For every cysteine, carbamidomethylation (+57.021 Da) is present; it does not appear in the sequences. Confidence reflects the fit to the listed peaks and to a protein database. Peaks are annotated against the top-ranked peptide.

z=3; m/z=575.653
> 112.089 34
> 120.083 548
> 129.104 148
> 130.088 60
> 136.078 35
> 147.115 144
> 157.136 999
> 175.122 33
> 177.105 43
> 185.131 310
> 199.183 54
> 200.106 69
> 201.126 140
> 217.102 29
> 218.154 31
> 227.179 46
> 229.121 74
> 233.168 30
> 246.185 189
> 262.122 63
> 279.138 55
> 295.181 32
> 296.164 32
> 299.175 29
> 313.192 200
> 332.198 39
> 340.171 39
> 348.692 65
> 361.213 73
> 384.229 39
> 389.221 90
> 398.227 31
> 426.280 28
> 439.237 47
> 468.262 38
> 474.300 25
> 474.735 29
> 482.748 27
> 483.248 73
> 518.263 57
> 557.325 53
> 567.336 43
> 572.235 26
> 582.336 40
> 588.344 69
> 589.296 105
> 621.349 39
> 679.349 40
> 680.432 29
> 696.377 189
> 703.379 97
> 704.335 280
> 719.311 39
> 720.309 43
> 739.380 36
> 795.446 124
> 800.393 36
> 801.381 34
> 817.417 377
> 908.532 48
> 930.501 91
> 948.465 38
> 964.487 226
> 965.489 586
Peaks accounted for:
- 147.115: y1
- 218.154: y2
- 332.198: y3
- 389.221: y4
- 518.263: y5
- 589.296: y6
- 704.335: y7
- 817.417: y8
- 930.501: y9
- 229.121: b2
- 582.336: b5
- 696.377: b6
- 348.692: b6++
- 795.446: b7
- 398.227: b7++
- 908.532: b8
- 129.104: y1-H2O
- 130.088: y1-NH3
- 800.393: y8-NH3
- 679.349: b6-NH3
- 201.126: a2
- 439.237: int. PQNV
- 468.262: int. KPQN
Candidate: DIKPQNVLIDAEGNAK (prob. 0.99)
Modified residues: none
Share of listed intensity explained: 34%
Cleavages seen: 12 of 15
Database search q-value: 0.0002
Measured neutral mass: 1723.937 Da
Order not fixed by the main ion series: D1-I2, K3-Q5
Likely interfering peptide: AIFNDNLDVK, 2+, precursor 574.81. Ions: b2 185.131, y2 246.185, y3 361.213, y4 474.300, y5 588.344, y8 964.487

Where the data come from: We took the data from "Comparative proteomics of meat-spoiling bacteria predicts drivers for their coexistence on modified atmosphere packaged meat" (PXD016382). Digestion protease: trypsin. Acquisition details: instrument Q Exactive HF-X, fragmentation HCD.